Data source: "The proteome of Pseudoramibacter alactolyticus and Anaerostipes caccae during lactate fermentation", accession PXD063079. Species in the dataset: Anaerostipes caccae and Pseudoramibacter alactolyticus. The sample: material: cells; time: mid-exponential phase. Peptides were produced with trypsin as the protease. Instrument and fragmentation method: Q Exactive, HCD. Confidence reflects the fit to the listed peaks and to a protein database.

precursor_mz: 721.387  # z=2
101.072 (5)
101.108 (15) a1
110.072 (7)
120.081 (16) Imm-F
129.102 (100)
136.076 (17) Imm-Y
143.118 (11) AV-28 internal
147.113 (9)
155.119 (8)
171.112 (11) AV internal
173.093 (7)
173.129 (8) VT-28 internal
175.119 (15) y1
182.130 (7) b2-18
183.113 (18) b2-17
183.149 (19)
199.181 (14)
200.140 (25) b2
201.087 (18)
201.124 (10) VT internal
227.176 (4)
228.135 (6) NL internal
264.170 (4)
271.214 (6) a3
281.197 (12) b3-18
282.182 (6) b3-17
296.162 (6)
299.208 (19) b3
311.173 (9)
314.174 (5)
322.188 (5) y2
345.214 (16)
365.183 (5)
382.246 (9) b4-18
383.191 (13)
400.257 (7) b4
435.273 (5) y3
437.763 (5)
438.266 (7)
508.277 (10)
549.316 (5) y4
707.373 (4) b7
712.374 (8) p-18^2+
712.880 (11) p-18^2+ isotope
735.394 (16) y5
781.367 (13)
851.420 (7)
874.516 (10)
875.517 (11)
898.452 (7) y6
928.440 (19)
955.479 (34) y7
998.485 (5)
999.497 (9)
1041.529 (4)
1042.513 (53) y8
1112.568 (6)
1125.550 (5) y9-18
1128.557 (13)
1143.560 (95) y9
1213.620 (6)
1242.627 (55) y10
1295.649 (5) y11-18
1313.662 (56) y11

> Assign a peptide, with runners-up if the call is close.
KAVTSGYWNLFR
Confidence in the match: high

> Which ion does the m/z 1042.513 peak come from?
m/z 1042.513 is due to y8, that is, the last 8 residues (SGYWNLFR), charge 1+.